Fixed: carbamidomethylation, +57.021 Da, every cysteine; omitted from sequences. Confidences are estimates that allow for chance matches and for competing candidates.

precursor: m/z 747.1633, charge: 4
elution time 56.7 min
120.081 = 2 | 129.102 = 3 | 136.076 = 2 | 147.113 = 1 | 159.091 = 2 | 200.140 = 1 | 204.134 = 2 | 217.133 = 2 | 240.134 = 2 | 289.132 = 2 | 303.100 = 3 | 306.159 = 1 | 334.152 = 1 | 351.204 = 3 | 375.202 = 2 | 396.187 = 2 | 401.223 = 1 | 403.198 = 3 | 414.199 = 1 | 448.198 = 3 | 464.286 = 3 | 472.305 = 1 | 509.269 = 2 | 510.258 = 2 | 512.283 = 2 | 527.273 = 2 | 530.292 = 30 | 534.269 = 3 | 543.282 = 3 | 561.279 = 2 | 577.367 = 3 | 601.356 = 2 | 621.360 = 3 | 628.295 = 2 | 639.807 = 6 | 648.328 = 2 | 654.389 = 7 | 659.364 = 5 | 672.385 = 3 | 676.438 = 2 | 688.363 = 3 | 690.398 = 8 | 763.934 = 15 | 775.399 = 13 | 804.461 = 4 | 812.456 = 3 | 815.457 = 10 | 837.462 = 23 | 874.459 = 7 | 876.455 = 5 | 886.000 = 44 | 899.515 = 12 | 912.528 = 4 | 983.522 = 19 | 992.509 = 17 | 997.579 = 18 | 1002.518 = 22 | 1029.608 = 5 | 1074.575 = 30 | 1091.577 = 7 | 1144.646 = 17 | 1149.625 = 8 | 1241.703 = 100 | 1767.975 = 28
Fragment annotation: 147.11 [y1+]; 204.13 [y2+]; 530.29 [y5+]; 690.40 [y13++]; 763.93 [y14++]; 837.46 [y15++]; 886.00 [y16++]; 334.15 [b2+]; 448.20 [b3+]; 561.28 [b4+]; 129.10 [y1-H2O+]; 512.28 [y5-H2O+]; 628.30 [y6-NH3+]; 543.28 [b4-H2O+]; 983.52 [b9-H2O+]; 306.16 [a2+]; 375.20 [internal FNL]; 414.20 [internal PGSAT]; 120.08 [imm. F]; 159.09 [imm. W]
Possible sequences:
1. WFNLKPGSATLPFFGVRPVILDPQTGK (confidence 90%)
Mods: none
Molecular formula: C143H217N35O35
Monoisotopic mass: 2984.6276 Da
Precursor error: -1.2 ppm
Bonds covered: 10 of 26

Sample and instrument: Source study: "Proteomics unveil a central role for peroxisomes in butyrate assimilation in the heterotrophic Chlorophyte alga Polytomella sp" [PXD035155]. Taxon: Polytomella sp. SAG 198.80. Experimental condition: strain: SAG 198.80; material: cells; medium: HBP medium with butyrate (1 gC/L); time: exponential growth phase. Protease: trypsin. MS/MS acquired on Q Exactive HF.